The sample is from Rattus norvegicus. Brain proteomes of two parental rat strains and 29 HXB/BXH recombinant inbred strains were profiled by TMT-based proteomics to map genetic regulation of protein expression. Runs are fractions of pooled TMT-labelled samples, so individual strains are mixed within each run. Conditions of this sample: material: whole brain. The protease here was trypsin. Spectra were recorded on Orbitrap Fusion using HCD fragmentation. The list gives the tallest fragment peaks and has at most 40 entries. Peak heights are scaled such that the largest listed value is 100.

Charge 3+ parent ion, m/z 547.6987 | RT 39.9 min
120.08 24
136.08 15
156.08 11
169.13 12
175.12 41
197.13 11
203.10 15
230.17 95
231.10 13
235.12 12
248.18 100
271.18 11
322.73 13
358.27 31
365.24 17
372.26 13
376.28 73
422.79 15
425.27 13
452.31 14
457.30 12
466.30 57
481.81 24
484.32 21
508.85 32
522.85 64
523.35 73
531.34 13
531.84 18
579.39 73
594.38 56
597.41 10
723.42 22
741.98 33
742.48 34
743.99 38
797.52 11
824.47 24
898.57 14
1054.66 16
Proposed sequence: [+229.1629]-K[+229.1629]GVTSILPVLR - secure, 99%
PTMs: a TMT 6/10/11-plex tag on the N-terminus and a TMT 6/10/11-plex tag on K1; Intensity explained: 45%; Bond coverage: 8 of 10; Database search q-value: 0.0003; Observed mass: 1640.074 Da
Peak identities: 175.12 y1, 484.32 y4, 597.41 y5, 797.52 y7, 898.57 y8, 1054.66 y10, 322.73 b2²⁺, 372.26 b3²⁺, 422.79 b4²⁺, 466.30 b5²⁺, 522.85 b6²⁺, 579.39 b7²⁺, 271.18 y2-NH3, 457.30 b5-H2O²⁺, 230.17 tag ion, 523.35 b6²⁺+i